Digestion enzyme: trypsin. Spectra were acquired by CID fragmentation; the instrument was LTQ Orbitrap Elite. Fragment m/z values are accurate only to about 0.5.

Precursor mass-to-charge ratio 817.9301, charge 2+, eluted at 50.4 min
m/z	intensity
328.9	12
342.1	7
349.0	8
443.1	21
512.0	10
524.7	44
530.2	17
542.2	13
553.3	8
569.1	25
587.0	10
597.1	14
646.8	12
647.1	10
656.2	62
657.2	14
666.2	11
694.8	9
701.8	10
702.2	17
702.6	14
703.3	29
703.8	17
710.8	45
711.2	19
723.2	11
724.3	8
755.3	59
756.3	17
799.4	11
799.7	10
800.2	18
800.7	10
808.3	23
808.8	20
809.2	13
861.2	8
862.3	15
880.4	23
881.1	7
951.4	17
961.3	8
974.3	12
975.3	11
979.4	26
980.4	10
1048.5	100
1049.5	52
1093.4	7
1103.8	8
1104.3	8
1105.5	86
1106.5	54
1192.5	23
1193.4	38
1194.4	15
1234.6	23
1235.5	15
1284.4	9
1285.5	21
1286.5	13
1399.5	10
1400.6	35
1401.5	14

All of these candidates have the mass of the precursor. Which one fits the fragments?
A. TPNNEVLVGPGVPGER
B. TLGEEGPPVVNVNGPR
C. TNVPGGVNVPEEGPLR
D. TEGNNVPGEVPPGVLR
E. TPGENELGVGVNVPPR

Answer B: TLGEEGPPVVNVNGPR.

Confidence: 99%
Matched peaks: y3 (328.9), y4 (443.1), y5 (542.2), y6 (656.2), y7 (755.3), y9 (951.4), y10 (1048.5), y10^2 (524.7), y11 (1105.5), y11^2 (553.3), y12 (1234.6), y14^2 (710.8), b5 (530.2), b6 (587.0), b9 (880.4), b10 (979.4), b11 (1093.4), b12 (1192.5), b5-H2O (512.0), b6-H2O (569.1), b7-H2O (666.2), b9-H2O (862.3), b10-H2O (961.3), p-H2O^2 (808.8), y6 iso1 (657.2), y7 iso1 (756.3), b10 iso1 (980.4), y10 iso1 (1049.5), y11 iso1 (1106.5), y12 iso1 (1235.5)